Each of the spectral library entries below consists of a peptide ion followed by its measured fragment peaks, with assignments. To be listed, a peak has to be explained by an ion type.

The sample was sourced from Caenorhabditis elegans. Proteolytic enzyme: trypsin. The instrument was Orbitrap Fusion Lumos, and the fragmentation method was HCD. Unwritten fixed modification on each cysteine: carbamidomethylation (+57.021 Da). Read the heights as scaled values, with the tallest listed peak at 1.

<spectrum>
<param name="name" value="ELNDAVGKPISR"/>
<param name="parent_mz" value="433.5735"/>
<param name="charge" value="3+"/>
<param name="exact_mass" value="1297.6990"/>
<mz>175.120 215.140 225.124 236.648 301.116 329.208 375.235 378.742 414.260 454.195 471.778 472.290 520.282 528.798 657.409 756.476</mz>
<i>0.250 0.239 0.081 0.122 0.232 0.148 0.090 0.162 0.140 0.128 0.122 1.000 0.121 0.112 0.541 0.099</i>
<annotation>"y1" "a2" "b2-H2O" "y4^2+" "int(NDA)" "y6^2+" "y3" "y7^2+" "y8^2+" "b4-H2O" "y9^2+" "y4" "y10-NH3^2+" "y10^2+" "y6" "y7"</annotation>
</spectrum>
Confidence in the match: confident

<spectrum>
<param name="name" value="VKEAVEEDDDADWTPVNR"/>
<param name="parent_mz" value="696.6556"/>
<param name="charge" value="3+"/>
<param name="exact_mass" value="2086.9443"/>
<mz>159.092 169.134 171.112 175.119 197.128 228.171 231.061 243.145 289.162 293.671 311.171 329.183 346.087 388.231 428.252 468.259 485.284 527.320 568.323 586.333 656.366 754.399 772.413 887.439 900.438 958.476 1015.459 1130.486 1131.491 1316.551</mz>
<i>0.270 0.029 0.020 0.061 0.023 0.040 0.038 0.167 0.044 0.029 0.025 0.020 0.042 0.078 0.076 0.073 1.000 0.065 0.025 0.414 0.049 0.027 0.224 0.172 0.030 0.021 0.047 0.064 0.065 0.222</i>
<annotation>"imm W" "int(PV-CO)" "int(AV)" "y1" "int(PV)" "b2" "int(DD)" "y4^2+" "y2" "y5^2+" "int(PVN)" "int(KEA)" "int(DDD)" "y3" "b4" "y4-NH3" "y4" "b5" "y5-H2O" "y5" "b6" "y6-H2O" "y6" "y7" "b8" "y8" "b9" "b10" "b10 isotope" "b12"</annotation>
</spectrum>
Confidence in the match: confident

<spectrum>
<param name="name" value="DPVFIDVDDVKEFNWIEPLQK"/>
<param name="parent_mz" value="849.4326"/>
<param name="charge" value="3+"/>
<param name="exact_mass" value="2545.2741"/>
<mz>129.103 159.093 169.134 183.151 185.093 197.129 211.146 213.088 257.162 258.146 275.173 294.147 312.158 330.131 339.205 376.190 459.227 485.312 572.311 596.346 614.353 727.435 765.922 913.518 987.993 1027.558 1044.540 1118.079 1118.575 1174.636 1303.664 1431.765 1432.769</mz>
<i>0.128 0.148 0.094 0.144 0.301 0.143 0.165 0.422 0.106 0.184 0.137 0.112 0.831 0.093 0.202 0.141 0.292 1.000 0.150 0.126 0.177 0.162 0.105 0.124 0.189 0.139 0.195 0.193 0.310 0.217 0.222 0.178 0.201</i>
<annotation>"y1-H2O" "imm W" "int(PV-CO)" "int(PL-CO)" "a2" "int(PV)" "int(PL)" "b2" "y2-H2O" "y2-NH3" "y2" "b3-H2O" "b3" "int(DVD)" "int(PLQ)" "int(FID)" "b4" "y4" "b5" "y5-H2O" "y5" "y6" "y12^2+" "y7" "y16^2+" "y8" "y17^2+" "y18^2+" "y18^2+ isotope" "y9" "y10" "y11" "y11 isotope"</annotation>
</spectrum>
Confidence in the match: confident